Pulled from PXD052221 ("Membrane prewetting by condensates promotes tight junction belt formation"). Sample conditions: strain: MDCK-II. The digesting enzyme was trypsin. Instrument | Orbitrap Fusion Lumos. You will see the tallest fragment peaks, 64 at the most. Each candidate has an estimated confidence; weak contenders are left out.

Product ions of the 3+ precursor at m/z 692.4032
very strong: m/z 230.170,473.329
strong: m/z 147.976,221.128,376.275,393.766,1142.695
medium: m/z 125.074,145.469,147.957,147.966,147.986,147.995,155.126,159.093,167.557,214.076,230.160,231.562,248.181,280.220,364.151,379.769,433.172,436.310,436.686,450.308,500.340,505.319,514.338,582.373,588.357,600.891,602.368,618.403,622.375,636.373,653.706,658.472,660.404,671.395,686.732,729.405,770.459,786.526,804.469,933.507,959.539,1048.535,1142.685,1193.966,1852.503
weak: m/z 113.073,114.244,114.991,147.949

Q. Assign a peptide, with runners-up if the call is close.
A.
* [TMT6plex]-K[TMT6plex]AQLQDEGELEK[TMT6plex]	99%

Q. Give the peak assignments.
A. tag ion 230.170, y1+ 376.275, b3++ 393.766, b4++ 450.308, y2+ 505.319, b5++ 514.338, y3+ 618.403, b7++ 636.373, b2+ 658.472, precursor-NH3+++ 686.732, b9++ 729.405, b3+ 786.526, y5+ 804.469, y6+ 933.507, y7+ 1048.535, b6+ 1142.695

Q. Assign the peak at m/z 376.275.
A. What appears at m/z 376.275 is y1+, namely the last residue (K), charge 1+.

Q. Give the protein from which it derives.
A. Cytochrome P450 4A37 (CYP4A37, A0A8I3P4E2), residues 271 to 282 (not unique: other genes encoding it, 2).